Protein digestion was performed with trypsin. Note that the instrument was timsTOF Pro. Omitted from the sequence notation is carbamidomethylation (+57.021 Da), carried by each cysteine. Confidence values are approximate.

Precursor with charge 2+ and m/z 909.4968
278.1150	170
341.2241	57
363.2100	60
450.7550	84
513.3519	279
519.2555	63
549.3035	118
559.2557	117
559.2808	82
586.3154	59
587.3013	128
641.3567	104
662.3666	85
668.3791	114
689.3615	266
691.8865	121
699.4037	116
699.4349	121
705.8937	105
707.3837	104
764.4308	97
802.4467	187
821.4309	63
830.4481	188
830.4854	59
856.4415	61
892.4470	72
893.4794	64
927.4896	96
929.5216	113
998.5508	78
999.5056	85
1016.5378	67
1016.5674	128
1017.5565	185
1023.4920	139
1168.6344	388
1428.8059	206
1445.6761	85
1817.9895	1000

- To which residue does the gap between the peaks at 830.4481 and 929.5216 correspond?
  For a gap of 99.0735, the match is valine (V), with residue mass 99.0684.

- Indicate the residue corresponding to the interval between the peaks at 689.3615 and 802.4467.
  Gap 113.0852: leucine or isoleucine (L/I), residue mass 113.0841.

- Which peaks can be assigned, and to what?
  1817.9895 (prec), 513.3519 (y4), 689.3615 (b7), 830.4481 (y7), 802.4467 (b8), 278.1150 (b3), 1016.5674 (y9), 559.2557 (b6-NH3), 699.4037 (y6), 929.5216 (y8), 705.8937 (y13-NH3(2+)), 998.5508 (y9-H2O), 519.2555 (b5)

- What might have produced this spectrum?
    YGGLQGLLSVMADIRPK - 99%

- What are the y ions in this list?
  y4, y6, y7, y8 and y9.

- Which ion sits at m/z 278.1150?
  mz=278.1150; ion=b3; description=the first 3 residues (YGG), charge 1+

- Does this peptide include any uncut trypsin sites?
  It has none.